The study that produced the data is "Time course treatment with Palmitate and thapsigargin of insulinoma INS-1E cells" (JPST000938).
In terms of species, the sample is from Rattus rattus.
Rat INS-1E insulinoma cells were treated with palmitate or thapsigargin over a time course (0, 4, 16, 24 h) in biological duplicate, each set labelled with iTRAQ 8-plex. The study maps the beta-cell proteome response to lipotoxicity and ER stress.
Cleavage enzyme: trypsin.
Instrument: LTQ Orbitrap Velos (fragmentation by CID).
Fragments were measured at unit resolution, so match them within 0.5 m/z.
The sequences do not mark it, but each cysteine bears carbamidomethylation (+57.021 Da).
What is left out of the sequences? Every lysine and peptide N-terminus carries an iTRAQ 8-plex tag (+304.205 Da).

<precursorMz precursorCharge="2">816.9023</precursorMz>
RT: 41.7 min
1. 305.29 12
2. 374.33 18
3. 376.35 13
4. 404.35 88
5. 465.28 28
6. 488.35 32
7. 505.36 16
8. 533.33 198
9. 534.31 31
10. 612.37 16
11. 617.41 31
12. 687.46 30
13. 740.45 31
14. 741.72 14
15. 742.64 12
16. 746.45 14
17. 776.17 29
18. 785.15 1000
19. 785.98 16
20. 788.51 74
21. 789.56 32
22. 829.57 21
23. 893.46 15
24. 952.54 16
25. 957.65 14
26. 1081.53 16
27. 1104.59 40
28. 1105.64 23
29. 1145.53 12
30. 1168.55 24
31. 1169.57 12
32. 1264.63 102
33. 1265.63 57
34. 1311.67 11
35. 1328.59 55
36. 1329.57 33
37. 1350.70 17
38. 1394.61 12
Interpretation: CFQM(+15.99)EETVLR, probability 0.90
Mods: oxidation on M4; Molecular formula: C62[13C]7H113N18[15N]O22S2; Calculated monoisotopic mass: 1631.7954 Da; Precursor error: -3.3 ppm; Intensity explained: 12%; Cleavages seen: 5 of 9; Measured neutral mass: 1631.790 Da; Stretches of unproven order: M4-E5, T7-R10
Explained peaks:
b8-NH3+ 1328.59
b8-NH3+ isotope 1329.57
y4+ 488.35
y5+ 617.41
b3+ 740.45
b1+ 465.28
y9+ 1168.55
b2+ 612.37
b6+ 1145.53
y9+ isotope 1169.57